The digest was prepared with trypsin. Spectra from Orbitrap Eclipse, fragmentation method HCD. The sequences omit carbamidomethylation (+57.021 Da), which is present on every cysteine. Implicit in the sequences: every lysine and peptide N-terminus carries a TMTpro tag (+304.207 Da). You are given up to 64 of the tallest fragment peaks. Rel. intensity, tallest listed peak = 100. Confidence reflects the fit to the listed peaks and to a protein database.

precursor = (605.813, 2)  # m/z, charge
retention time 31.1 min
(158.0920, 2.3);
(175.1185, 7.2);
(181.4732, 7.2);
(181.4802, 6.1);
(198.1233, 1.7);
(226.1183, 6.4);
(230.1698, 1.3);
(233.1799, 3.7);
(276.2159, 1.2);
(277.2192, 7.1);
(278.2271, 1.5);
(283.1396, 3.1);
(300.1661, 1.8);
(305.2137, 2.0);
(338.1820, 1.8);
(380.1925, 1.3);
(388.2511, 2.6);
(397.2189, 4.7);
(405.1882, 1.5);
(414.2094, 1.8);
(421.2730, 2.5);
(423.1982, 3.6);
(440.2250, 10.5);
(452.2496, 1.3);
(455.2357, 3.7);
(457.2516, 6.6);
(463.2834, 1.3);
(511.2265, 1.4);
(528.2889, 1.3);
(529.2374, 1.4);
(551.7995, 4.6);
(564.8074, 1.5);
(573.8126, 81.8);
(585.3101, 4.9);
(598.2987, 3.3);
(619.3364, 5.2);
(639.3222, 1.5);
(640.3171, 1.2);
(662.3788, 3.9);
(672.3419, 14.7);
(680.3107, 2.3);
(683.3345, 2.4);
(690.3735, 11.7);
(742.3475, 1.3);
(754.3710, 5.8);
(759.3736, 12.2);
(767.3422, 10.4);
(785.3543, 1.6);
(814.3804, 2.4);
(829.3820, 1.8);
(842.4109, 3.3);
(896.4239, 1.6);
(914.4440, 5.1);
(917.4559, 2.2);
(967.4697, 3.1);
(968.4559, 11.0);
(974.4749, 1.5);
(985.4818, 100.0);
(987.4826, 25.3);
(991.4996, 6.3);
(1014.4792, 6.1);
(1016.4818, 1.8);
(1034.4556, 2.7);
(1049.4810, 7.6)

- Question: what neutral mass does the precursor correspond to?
  It is 1209.611 Da, since (m/z − 1.00728) × 2 gives that value.

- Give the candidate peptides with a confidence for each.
  M(ox)SSGAPQGR
How sure: 0.99
Could also be: n/a

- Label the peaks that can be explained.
  y1	175.1185
y4	457.2516
y5	528.2889
y6	585.3101
y7	672.3419
y8	759.3736
y8^2+	380.1925
b1	452.2496
b4	683.3345
b5	754.3710
y1-NH3	158.0920
y4-NH3	440.2250
y8-NH3	742.3475
b4-CH4SO	619.3364
b5-CH4SO	690.3735
p-CH4SO^2+	573.8126
tag ion	305.2137

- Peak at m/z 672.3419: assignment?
  m/z: 672.3419 | Ion: y7 | Description: the last 7 residues (SGAPQGR), charge 1+